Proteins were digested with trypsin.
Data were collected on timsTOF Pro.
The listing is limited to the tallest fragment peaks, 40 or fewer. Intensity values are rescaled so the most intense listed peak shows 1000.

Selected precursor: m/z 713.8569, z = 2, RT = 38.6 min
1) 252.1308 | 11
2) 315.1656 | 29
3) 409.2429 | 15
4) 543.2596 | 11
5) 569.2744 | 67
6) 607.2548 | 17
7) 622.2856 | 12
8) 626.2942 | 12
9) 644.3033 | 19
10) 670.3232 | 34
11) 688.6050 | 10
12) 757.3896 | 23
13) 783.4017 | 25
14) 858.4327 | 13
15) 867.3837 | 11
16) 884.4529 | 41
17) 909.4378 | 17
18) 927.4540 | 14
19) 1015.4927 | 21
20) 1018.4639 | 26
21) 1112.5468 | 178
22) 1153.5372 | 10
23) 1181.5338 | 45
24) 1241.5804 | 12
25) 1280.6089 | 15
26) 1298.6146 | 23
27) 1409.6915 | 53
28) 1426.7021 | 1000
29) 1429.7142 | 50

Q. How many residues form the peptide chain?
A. It has 12 residues.

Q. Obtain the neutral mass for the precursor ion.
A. First m/z − 1.00728, then × 2: 1425.699 Da.

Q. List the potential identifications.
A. KGEPMTLTC[Carbamidomethyl]YVK (confidence 99%)

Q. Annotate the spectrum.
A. 315.1656 = b3 | 409.2429 = y3 | 543.2596 = b5 | 569.2744 = y4 | 626.2942 = b6-H2O | 644.3033 = b6 | 670.3232 = y5 | 757.3896 = b7 | 783.4017 = y6 | 858.4327 = b8 | 884.4529 = y7 | 1015.4927 = y8 | 1018.4639 = b9 | 1112.5468 = y9 | 1153.5372 = a10 | 1181.5338 = b10 | 1241.5804 = y10 | 1280.6089 = b11 | 1298.6146 = y11 | 1426.7021 = prec

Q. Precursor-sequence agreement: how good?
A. The m/z should be 713.8571 in theory, so the error is -0.3 ppm.